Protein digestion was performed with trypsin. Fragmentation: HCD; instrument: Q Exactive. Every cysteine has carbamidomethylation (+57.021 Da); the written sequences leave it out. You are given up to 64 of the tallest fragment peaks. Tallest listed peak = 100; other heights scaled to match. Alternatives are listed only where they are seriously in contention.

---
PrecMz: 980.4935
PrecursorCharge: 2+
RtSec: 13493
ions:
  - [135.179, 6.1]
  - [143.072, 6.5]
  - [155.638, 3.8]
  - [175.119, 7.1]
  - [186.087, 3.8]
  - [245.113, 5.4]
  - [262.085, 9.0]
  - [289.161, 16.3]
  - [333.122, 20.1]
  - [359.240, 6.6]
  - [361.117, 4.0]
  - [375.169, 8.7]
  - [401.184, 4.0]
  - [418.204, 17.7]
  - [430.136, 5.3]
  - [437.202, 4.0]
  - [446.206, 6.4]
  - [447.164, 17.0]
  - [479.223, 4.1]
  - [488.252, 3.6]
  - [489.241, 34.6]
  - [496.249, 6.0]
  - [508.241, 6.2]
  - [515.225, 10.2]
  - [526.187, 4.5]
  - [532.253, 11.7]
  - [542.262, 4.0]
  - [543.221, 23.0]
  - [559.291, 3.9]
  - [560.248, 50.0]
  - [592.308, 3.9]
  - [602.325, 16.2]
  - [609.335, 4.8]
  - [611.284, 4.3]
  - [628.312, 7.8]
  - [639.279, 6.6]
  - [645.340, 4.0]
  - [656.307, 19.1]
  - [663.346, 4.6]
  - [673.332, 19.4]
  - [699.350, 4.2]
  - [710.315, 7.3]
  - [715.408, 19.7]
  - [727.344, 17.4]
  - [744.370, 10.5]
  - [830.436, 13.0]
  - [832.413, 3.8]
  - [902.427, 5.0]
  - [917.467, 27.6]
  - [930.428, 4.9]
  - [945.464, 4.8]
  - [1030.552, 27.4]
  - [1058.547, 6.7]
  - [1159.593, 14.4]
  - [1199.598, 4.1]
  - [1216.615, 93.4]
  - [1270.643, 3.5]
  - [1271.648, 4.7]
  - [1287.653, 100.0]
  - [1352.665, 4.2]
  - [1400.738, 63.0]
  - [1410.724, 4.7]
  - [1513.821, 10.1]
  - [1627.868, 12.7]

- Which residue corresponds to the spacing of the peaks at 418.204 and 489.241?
  The gap is 71.037, which matches alanine (A), residue mass 71.037.

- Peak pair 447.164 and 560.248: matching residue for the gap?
  The spacing comes out at 113.084. That corresponds to leucine or isoleucine (L/I), residue mass 113.084.

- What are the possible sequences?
    NAM(+15.99)NLLAGELSDLLAENR (high, 99%)

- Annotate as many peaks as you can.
  y1 (175.119); y2 (289.161); y3 (418.204); y4 (489.241); y5 (602.325); y6 (715.408); y7 (830.436); y8 (917.467); y9 (1030.552); y10 (1159.593); y11 (1216.615); y12 (1287.653); y13 (1400.738); y14 (1513.821); y15 (1627.868); b2 (186.087); b3 (333.122); b4 (447.164); b5 (560.248); b6 (673.332); b7 (744.370); b9 (930.428); y11-NH3 (1199.598); b4-NH3 (430.136); b5-CH4SO (496.249); b5-NH3 (543.221); b6-CH4SO (609.335); b6-NH3 (656.307); b7-NH3 (727.344); a5 (532.253); a6 (645.340); internal M(+15.99)N (262.085); internal M(+15.99)NL (375.169); internal AM(+15.99)NL (446.206); internal M(+15.99)NLL (488.252)

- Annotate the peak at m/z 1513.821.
  Ion y14 is the peak at m/z 1513.821: the last 14 residues (LLAGELSDLLAENR), charge 1+.

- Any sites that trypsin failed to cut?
  Zero missed sites.